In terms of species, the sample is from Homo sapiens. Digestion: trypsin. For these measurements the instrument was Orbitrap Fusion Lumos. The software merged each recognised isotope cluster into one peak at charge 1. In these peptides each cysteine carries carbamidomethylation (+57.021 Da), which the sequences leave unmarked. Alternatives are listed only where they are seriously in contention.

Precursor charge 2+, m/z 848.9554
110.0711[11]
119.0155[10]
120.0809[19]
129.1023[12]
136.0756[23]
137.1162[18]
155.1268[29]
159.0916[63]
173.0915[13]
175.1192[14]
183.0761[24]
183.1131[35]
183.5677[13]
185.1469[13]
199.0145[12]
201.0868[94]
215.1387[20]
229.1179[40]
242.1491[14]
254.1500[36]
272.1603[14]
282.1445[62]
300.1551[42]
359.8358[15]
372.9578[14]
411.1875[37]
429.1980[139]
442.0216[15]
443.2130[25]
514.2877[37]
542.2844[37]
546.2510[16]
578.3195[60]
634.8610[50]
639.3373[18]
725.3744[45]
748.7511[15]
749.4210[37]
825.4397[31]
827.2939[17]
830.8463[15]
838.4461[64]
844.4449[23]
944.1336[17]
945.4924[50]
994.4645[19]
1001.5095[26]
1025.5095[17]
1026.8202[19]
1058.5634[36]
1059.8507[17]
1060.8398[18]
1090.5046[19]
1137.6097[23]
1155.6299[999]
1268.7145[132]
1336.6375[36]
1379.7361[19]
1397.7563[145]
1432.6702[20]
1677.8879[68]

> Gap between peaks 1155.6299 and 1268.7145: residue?
The two peaks differ by 113.0846; this matches leucine or isoleucine (L/I), residue mass 113.0841.

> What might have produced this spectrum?
  EAVELPLTHFELYK[Label:13C(6)15N(2)]: near certain

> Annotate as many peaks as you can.
110.0711 is immonium H, 120.0809 is immonium F, 136.0756 is immonium Y, 137.1162 is y(1)-H2O, 155.1268 is y(1), 173.0915 is a(2), 183.0761 is b(2)-H2O, 201.0868 is b(2), 215.1387 is internal LT, 229.1179 is internal VE, 272.1603 is a(3), 282.1445 is b(3)-H2O, 300.1551 is b(3), 411.1875 is b(4)-H2O, 429.1980 is b(4), 514.2877 is a(5), 542.2844 is b(5), 578.3195 is y(9)^2, 634.8610 is y(10)^2, 639.3373 is b(6), 844.4449 is y(6), 945.4924 is y(7), 1155.6299 is y(9), 1268.7145 is y(10), 1379.7361 is b(12), 1397.7563 is y(11)

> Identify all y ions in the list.
y1, y6, y7, y9, y10 and y11.